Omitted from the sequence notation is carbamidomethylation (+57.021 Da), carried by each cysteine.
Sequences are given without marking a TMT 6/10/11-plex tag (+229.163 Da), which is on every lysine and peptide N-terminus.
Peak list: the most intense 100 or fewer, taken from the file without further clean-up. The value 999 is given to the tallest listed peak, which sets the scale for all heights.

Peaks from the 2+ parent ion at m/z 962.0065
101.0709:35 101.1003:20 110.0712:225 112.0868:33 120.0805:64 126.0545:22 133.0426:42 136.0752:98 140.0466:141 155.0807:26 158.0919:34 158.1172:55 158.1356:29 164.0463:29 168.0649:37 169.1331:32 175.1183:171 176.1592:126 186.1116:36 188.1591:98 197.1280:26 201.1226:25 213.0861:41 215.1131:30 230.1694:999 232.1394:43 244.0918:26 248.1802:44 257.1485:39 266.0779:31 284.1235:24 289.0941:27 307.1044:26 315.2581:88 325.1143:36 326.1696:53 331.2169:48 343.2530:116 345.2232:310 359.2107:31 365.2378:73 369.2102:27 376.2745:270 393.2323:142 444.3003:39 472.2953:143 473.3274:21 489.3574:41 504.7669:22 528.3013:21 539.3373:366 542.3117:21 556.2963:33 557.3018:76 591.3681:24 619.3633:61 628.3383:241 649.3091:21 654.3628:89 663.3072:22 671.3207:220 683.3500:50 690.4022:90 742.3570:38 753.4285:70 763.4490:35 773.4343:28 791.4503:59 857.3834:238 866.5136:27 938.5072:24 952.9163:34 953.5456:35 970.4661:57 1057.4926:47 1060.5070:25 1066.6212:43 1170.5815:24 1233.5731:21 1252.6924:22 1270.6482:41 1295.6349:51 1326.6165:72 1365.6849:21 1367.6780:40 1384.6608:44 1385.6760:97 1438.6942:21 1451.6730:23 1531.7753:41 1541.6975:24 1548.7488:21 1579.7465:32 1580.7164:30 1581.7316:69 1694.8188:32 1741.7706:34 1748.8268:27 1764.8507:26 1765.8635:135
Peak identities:
136.0752  immonium Y
230.1694  intact tag
365.2378  a_1
376.2745  y_1
393.2323  b_1
528.3013  a_2
539.3373  y_2
556.2963  b_2
654.3628  y_3
671.3207  b_3
742.3570  b_4
753.4285  y_4
857.3834  b_5
866.5136  y_5
953.5456  y_6
970.4661  b_6
1057.4926  b_7
1066.6212  y_7
1170.5815  b_8
1252.6924  y_9
Candidate: YYDADISLVDYK
Conf.: fairly high
Modified residues: only the fixed ones
Error: -4.9 ppm
Explained intensity: 40%
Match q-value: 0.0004
Taxon: Nematostella vectensis

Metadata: Sample from Nematostella vectensis. Conditions of this sample: material: decellularized mesoglea (extracellular matrix). Digestion of the proteins employed trypsin. Run on Q Exactive.